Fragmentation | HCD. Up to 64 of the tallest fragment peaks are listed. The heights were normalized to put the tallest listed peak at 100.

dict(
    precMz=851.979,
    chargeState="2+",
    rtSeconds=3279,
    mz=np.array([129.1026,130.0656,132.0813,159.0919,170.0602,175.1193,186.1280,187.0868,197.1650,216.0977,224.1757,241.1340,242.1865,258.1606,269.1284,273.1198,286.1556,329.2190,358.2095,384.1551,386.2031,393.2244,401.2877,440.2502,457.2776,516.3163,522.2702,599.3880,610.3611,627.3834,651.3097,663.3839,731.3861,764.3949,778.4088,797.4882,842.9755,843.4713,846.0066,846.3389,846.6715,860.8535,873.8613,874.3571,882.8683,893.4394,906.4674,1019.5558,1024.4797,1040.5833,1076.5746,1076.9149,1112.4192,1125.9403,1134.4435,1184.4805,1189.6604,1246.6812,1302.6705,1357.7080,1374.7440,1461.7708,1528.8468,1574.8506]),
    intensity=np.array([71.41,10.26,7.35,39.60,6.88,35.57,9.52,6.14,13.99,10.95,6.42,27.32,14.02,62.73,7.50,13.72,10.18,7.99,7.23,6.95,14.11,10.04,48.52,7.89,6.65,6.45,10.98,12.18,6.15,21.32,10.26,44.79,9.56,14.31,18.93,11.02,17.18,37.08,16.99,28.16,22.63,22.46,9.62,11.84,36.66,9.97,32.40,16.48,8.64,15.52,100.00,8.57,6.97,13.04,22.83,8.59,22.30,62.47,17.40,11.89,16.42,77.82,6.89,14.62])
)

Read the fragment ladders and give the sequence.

Taking the precursor at m/z 851.979 with its charge of 2+, we get a neutral mass of 1701.943 Da.

The y-ion series, read from the C-terminus, with a start of 19.018 (water plus a proton):
y1 175.1193: +156.1015 = R
y3 401.2877: +226.1684 = tentatively L/I + L/I
y4 516.3163: +115.0286 = D
y5 663.3839: +147.0676 = F
y6 778.4088: +115.0249 = D
y7 906.4674: +128.0586 = Q
y8 1019.5558: +113.0884 = L/I
y9 1076.5746: +57.0188 = G
y10 1189.6604: +113.0858 = L/I
y11 1246.6812: +57.0208 = G
y12 1374.7440: +128.0628 = Q
y13 1461.7708: +87.0268 = S
y14 1574.8506: +113.0798 = L/I
The last y ion falls 128.10 short of MH+, which corresponds to K

b series from the N-terminal end, starting value H+ (1.007):
b2 242.1865: +241.1792 = a gap that may be K + L/I (this step gives no order)
b3 329.2190: +87.0325 = S
b4 457.2776: +128.0586 = Q
b6 627.3834: +170.1058 = a gap that may be A + V, or G + L/I (this step gives no order)
b8 797.4882: +170.1048 = a gap that may be A + V, or G + L/I (this step gives no order)
b10 1040.5833: +243.0951 = a gap that may be D + Q, or E + N, or G + W (this step gives no order)
b12 1302.6705: +262.0872 = a gap that may be D + F, or M + M (this step gives no order)
b14 1528.8468: +226.1763 = tentatively L/I + L/I
The whole peptide (MH+ - H2O) lies 156.09 above the last b ion, matching R

Partial sequence: KLSQGLGLQDFD{226.1763}R. L = Leu or Ile.

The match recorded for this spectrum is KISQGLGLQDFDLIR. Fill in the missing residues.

The gap of 226.1763 is LI, calculated 226.168.
The whole peptide comes to 1701.941 Da, against 1701.943 measured.

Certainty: secure
Interpreted peaks: 175.1193 [y1]; 216.0977 [internal-SQ]; 224.1757 [b2-H2O]; 242.1865 [b2]; 273.1198 [internal-SQG]; 329.2190 [b3]; 386.2031 [internal-ISQG]; 401.2877 [y3]; 440.2502 [b4-NH3]; 457.2776 [b4]; 516.3163 [y4]; 599.3880 [a6]; 610.3611 [b6-NH3]; 627.3834 [b6]; 663.3839 [y5]; 731.3861 [y13²⁺]; 778.4088 [y6]; 797.4882 [b8]; 842.9755 [precursor-H2O²⁺]; 843.4713 [precursor-NH3²⁺]; 906.4674 [y7]; 1019.5558 [y8]; 1040.5833 [b10]; 1076.5746 [y9]; 1189.6604 [y10]; 1246.6812 [y11]; 1302.6705 [b12]; 1357.7080 [y12-NH3]; 1374.7440 [y12]; 1461.7708 [y13]; 1528.8468 [b14]; 1574.8506 [y14]